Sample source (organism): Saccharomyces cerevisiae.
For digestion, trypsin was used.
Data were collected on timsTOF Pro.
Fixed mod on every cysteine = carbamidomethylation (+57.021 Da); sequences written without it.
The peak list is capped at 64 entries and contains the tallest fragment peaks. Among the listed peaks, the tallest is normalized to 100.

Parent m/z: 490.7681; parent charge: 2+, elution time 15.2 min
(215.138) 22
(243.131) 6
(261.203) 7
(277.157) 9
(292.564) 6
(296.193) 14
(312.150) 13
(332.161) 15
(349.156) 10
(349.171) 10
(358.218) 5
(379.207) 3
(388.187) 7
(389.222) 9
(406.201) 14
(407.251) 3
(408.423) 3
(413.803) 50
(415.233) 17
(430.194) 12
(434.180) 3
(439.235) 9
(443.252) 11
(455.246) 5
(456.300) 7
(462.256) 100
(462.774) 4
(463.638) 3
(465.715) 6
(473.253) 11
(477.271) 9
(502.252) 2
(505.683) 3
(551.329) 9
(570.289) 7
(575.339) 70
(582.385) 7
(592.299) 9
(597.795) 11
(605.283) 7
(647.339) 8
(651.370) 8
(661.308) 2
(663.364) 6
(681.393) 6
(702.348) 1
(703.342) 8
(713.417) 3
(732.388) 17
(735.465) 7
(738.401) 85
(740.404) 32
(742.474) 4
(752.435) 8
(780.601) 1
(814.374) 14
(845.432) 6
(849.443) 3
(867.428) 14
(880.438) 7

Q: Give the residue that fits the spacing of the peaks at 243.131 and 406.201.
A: For a gap of 163.070, the match is tyrosine (Y), with residue mass 163.063.

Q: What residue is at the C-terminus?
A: It is lysine (K).

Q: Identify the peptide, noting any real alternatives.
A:
1) IEYLLSDK (0.95)

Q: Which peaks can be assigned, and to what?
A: a2+ 215.14 | b2+ 243.13 | internal YL 277.16 | y3+ 349.17 | b3-H2O+ 388.19 | b3+ 406.20 | y4+ 462.26 | internal YLLS 477.27 | y5+ 575.34 | y6+ 738.40

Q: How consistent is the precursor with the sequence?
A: We calculate m/z 490.7686, so the error is -1.0 ppm.

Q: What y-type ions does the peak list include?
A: y3, y4, y5 and y6.